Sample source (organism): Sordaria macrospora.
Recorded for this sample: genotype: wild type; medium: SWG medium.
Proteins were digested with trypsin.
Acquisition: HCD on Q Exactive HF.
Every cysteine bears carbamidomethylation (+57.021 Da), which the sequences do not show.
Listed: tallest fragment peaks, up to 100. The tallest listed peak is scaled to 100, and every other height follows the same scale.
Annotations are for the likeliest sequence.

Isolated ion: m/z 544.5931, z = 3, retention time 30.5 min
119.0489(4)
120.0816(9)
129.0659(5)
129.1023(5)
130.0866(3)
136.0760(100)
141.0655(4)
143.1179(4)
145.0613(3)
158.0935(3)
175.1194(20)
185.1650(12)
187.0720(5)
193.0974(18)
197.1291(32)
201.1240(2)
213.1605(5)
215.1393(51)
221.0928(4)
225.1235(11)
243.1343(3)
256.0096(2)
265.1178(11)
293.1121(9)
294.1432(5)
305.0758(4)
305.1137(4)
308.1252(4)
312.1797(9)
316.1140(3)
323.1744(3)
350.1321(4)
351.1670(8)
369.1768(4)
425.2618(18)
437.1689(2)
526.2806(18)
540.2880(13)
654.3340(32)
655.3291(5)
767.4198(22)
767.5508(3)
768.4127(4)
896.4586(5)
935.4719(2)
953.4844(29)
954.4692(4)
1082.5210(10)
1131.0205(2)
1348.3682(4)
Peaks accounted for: 175.12: y1 +R, 312.18: y2 +H, 425.26: y3 +L, 540.29: y4 +D, 654.33: y5 +N, 767.42: y6 +I, 896.46: y7 +E, 953.48: y8 +G, 1082.52: y9 +E, 243.13: b2 +EL, 158.09: y1-NH3, 935.47: y8-H2O, 225.12: b2-H2O, 369.18: b4-H2O, 215.14: a2, 145.06: int(SG), 187.07: int(EG), 193.10: int(GY-CO), 201.12: int(LS), 221.09: int(GY), 265.12: int(YE-CO), 293.11: int(YE), 308.13: int(SGY), 316.11: int(EGE), 437.17: int(SGYE), 136.08: imm Y
Assignment: ELSGYEGEINDLHR
Certainty: 99%
PTMs: none
Chemical formula: C69H106N20O26
Calculated mass: 1630.7587 Da
Share of listed intensity explained: 72%
Protein: Isoleucine--tRNA ligase, cytoplasmic (SMACR_07812, A0A8S8ZH26)
Protein positions: 485-498
Measured neutral mass: 1630.757 Da
Stretches of unproven order: E1-L2, S3-Y5